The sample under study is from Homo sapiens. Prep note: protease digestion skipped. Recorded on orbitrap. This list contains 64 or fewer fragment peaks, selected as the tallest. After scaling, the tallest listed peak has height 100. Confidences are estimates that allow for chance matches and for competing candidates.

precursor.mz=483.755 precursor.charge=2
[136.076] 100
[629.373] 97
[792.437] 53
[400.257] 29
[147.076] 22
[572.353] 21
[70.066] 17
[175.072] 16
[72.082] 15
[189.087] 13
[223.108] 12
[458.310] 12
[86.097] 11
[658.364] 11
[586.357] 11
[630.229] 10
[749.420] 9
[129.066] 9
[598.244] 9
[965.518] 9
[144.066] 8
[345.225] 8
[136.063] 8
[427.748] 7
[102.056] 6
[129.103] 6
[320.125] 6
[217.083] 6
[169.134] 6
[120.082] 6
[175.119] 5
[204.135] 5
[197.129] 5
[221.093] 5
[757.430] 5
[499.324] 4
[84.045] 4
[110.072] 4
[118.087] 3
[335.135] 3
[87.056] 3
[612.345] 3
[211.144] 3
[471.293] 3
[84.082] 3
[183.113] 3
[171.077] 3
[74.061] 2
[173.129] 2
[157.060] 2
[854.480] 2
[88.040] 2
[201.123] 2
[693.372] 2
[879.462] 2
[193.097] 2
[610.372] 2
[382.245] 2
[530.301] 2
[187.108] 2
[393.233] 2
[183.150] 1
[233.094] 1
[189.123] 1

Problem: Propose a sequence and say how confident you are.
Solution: SSYGNIRAV
Est. probability: 0.99

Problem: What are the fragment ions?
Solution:
136.076  imm(Y)
629.373  y6
792.437  y7
147.076  a2
572.353  y5
175.072  b2
72.082  imm(V)
458.310  y4
86.097  imm(L/I)
345.225  y3
320.125  b3-H2O
221.093  internal-YG
118.087  y1
335.135  internal-YGN
87.056  imm(N)
612.345  y6-NH3
157.060  b2-H2O
879.462  y8
193.097  internal-YG-CO
189.123  y2

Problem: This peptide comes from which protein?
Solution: Regulatory-associated protein of mTOR (RPTOR, Q8N122), residues 721 to 729.

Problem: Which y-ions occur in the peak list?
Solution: y1, y2, y3, y4, y5, y6, y7 and y8.

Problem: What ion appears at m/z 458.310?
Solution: For m/z 458.310, the assignment is y4: the last 4 residues (IRAV), charge 1+.